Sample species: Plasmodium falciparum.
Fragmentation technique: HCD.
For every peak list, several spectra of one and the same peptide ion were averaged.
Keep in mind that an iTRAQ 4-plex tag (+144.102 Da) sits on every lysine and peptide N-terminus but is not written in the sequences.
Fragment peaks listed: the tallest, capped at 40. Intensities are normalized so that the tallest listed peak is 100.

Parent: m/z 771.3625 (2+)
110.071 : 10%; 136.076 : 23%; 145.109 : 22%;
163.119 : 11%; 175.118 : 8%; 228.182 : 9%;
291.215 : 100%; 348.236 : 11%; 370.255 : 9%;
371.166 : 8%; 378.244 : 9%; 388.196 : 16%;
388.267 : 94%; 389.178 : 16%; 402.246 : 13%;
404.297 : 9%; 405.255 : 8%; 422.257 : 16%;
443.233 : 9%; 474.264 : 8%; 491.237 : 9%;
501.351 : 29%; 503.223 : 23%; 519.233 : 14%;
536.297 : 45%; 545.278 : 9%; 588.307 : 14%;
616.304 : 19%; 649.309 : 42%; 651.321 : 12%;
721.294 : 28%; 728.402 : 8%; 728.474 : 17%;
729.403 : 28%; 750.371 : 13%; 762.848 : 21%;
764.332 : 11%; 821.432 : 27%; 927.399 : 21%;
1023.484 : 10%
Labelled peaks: 145.109 is cleaved tag; 291.215 is y1+; 371.166 is b2-NH3+; 388.196 is b2+; 422.257 is y2+; 491.237 is a3+; 519.233 is b3+; 536.297 is y3+; 651.321 is y4+; 721.294 is b5+; 762.848 is precursor-NH3++; 821.432 is y6+; 1023.484 is y8+
Best candidate: ENMSDGLDNMK 0.99
Modified residues: only the fixed ones; Molecular formula: C56[13C]6H104N16[15N]2O23S2; Calculated mass: 1540.7105 Da; Bond coverage: 7 of 10